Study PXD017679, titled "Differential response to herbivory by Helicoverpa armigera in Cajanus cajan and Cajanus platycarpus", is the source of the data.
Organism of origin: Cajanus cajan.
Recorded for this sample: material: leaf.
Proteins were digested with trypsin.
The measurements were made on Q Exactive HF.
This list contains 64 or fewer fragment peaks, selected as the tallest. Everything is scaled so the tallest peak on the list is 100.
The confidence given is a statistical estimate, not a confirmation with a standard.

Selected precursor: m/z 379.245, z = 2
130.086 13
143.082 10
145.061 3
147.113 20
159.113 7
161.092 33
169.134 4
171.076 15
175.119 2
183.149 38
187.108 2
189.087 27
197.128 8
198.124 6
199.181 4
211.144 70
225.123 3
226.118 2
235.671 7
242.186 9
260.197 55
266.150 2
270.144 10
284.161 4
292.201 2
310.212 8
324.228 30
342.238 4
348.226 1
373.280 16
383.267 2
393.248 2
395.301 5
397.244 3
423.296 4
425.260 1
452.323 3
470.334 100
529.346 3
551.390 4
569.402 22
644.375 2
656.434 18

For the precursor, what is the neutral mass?
M = (m/z − 1.00728) × 2 = 756.475 Da.

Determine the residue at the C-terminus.
It is lysine (K).

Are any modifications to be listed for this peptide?
Negative.

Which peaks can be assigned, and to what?
y1 at 147.113, y2 at 260.197, y3 at 373.280, y4 at 470.334, y4++ at 235.671, y5 at 569.402, y6 at 656.434, b2 at 189.087, y1-NH3 at 130.086, y2-H2O at 242.186, y4-H2O at 452.323, b2-H2O at 171.076, b3-H2O at 270.144, a2 at 161.092, SV-CO internal at 159.113, VP-CO internal at 169.134, PL-CO internal at 183.149, SV internal at 187.108, VP internal at 197.128, PL internal at 211.144, SVP-H2O internal at 266.150, SVP internal at 284.161, VPL internal at 310.212, PLL internal at 324.228, SVPL internal at 397.244, VPLL internal at 423.296

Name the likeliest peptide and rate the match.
{"TSVPLLK": "near certain, 99%"}

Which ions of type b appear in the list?
b2.